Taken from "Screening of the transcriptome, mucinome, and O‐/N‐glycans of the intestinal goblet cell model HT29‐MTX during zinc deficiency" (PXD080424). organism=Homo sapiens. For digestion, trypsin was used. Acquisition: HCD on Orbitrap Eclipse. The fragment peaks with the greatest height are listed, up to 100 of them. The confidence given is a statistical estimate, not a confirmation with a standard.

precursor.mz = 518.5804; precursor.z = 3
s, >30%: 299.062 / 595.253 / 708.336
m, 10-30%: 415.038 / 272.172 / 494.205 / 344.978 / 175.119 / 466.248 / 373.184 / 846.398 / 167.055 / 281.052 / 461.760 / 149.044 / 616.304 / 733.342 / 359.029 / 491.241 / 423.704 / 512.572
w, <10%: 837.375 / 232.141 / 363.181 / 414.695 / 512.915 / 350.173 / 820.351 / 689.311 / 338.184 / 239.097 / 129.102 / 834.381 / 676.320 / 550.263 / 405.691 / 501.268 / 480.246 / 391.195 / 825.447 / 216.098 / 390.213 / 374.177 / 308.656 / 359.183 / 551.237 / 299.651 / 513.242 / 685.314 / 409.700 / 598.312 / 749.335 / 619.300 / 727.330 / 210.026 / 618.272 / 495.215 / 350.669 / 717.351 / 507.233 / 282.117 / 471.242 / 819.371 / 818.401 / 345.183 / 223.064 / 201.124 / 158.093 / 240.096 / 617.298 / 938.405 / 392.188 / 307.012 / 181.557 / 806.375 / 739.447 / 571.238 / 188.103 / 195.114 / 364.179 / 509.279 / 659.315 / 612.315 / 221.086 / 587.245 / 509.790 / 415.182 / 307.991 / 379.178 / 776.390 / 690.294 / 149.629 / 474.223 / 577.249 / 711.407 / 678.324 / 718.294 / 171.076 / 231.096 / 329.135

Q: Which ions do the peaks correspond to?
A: 175.119 y1, 391.195 y3, 494.205 y4, 595.253 y5, 708.336 y6, 837.375 y7, 373.184 b3, 616.304 b5, 308.656 b5^2, 717.351 b6, 359.183 b6^2, 846.398 b7, 423.704 b7^2, 480.246 b8^2, 158.093 y1-NH3, 577.249 y5-H2O, 819.371 y7-H2O, 820.351 y7-NH3, 299.651 b5-H2O^2, 350.173 b6-H2O^2, 350.669 b6-NH3^2, 414.695 b7-H2O^2, 415.182 b7-NH3^2, 471.242 b8-H2O^2, 345.183 a3, 818.401 a7, 512.572 parent-H2O^3, 474.223 int(KDTE)

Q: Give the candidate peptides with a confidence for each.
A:
- RTDKDTEITCSER	0.99

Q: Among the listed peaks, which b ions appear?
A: b3, b5, b6, b7 and b8.

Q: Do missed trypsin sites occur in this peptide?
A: Missed sites: 2, after R1 and K4.

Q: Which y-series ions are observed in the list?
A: y1, y3, y4, y5, y6 and y7.

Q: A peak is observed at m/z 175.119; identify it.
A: At m/z 175.119 the ion is y1, which denotes the last residue (R), charge 1+.